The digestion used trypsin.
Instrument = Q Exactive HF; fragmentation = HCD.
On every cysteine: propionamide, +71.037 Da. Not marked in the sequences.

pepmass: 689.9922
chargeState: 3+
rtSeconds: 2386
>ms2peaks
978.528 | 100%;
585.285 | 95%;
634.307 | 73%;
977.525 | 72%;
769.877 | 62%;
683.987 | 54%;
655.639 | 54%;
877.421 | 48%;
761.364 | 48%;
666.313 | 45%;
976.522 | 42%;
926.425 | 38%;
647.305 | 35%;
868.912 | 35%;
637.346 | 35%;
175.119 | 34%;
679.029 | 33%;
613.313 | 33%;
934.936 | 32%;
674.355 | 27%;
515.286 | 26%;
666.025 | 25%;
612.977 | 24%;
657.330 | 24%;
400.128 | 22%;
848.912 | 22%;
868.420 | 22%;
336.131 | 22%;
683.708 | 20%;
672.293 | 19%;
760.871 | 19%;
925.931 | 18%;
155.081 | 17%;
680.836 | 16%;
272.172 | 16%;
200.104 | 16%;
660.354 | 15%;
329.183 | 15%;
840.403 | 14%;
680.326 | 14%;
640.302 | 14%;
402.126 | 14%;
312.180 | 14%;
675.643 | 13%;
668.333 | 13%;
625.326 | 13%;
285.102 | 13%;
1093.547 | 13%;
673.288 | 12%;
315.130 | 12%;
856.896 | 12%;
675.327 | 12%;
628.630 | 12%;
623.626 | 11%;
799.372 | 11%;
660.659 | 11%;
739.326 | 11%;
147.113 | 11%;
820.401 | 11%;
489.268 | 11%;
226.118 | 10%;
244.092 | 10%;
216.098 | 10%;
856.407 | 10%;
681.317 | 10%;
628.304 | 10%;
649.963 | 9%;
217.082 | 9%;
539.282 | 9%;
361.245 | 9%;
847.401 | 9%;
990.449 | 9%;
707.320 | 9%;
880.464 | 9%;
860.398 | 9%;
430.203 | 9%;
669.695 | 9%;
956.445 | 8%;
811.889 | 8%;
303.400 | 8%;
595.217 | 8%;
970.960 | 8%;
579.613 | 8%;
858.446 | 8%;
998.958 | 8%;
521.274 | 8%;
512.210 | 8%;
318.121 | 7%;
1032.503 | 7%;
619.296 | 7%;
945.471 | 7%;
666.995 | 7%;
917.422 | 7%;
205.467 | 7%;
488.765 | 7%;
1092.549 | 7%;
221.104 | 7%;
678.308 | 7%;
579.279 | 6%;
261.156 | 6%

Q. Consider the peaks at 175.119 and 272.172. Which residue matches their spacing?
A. The spacing comes out at 97.053. That corresponds to proline (P), residue mass 97.053.

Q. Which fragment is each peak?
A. y1 at 175.119 | y2 at 272.172 | y9(2+) at 613.313 | y12(2+) at 769.877 | y13(2+) at 820.401 | y14(2+) at 848.912 | y15(2+) at 877.421 | y16(2+) at 934.936 | y16(3+) at 623.626 | y17(3+) at 647.305 | y18(2+) at 998.958 | y18(3+) at 666.313 | b3 at 200.104 | b4 at 315.130 | y12-18(2+) at 760.871 | y12-17(2+) at 761.364 | y13-17(2+) at 811.889 | y14-17(2+) at 840.403 | y15-18(2+) at 868.420 | y15-17(2+) at 868.912 | y16-18(2+) at 925.931 | y16-17(2+) at 926.425 | y18-17(2+) at 990.449 | b7-18 at 512.210 | b14-18(2+) at 673.288 | precursor-18(3+) at 683.987 | internal GGT at 216.098 | internal GAD at 244.092

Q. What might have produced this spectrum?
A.
  AGADGGTPTDRYNSYNRPR: 99%